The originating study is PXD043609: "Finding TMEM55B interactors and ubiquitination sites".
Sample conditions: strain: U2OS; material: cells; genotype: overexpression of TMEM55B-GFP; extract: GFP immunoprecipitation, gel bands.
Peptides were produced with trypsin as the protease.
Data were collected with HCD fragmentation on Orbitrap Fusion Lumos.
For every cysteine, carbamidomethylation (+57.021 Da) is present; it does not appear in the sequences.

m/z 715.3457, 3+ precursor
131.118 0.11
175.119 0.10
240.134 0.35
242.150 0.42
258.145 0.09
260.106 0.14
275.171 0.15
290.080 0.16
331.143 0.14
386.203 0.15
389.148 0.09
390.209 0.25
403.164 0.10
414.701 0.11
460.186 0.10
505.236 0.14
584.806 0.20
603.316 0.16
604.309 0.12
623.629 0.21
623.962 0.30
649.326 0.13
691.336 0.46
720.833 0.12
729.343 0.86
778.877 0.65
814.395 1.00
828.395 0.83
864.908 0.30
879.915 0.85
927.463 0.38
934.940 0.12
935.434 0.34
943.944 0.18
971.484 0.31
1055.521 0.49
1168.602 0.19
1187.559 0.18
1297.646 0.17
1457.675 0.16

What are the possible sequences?
GSIQMAVCEIQVHSVDNTR, probability 0.99

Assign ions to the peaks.
814.395 [y14++]; 729.343 [y12++]; 879.915 [y15++]; 828.395 [y7]; 778.877 [y13++]; 1055.521 [y9]; 691.336 [y6]; 242.150 [internal-IQ]; 927.463 [y8]; 240.134 [b3-H2O]; 935.434 [y16-NH3++]; 390.209 [y3]; 584.806 [y10++]; 1168.602 [y10]; 943.944 [y16++]; 1297.646 [y11]; 1457.675 [y12]; 290.080 [internal-CE]; 386.203 [b4]; 505.236 [y4]; 260.106 [internal-QM]; 331.143 [internal-QMA]; 649.326 [y11++]; 934.940 [b17++]; 720.833 [y12-NH3++]; 604.309 [y5]; 414.701 [y7++]; 460.186 [internal-AVCE]; 175.119 [y1]; 403.164 [internal-CEI]; 258.145 [b3]; 389.148 [internal-VCE]

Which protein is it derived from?
Pleckstrin homology domain-containing family A member 8 (PLEKHA8, Q96JA3), residues 42 to 60.